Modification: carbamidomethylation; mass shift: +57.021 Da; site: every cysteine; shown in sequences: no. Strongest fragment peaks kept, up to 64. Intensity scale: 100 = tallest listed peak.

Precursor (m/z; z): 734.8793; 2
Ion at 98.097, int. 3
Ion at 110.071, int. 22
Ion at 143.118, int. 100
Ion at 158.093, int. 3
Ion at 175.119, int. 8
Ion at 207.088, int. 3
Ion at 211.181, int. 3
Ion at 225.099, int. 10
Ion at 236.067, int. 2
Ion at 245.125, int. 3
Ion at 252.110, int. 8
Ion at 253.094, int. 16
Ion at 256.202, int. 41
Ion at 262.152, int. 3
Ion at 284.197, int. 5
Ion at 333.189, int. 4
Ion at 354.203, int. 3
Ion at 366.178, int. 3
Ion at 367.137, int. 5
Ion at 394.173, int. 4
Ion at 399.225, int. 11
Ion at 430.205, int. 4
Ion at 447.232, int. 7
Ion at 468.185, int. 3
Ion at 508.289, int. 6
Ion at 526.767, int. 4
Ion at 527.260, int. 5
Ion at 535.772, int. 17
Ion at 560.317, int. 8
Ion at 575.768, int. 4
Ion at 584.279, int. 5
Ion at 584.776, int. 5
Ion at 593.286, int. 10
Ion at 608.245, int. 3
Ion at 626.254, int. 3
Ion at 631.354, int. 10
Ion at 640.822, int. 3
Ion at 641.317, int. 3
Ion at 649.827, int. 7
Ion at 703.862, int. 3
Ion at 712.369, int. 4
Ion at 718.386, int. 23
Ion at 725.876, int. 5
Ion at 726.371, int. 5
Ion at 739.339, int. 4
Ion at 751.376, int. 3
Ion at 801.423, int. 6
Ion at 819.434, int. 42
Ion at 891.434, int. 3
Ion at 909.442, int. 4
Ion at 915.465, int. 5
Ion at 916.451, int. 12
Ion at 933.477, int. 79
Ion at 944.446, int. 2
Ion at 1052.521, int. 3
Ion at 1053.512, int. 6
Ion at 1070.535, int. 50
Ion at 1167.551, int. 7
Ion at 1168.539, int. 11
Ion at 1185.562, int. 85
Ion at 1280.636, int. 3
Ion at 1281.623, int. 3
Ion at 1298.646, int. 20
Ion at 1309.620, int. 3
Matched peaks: no assignments
Proposed peptide: no confident match
Measured neutral mass: 1467.744 Da

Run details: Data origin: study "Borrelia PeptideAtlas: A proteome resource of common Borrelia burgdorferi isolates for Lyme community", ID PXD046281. Organism of origin: Borreliella burgdorferi. The sample: run type: fraction series; strain: B31-5A4; extract: total proteome, high pH reversed-phase fractionation; fraction: fraction 1.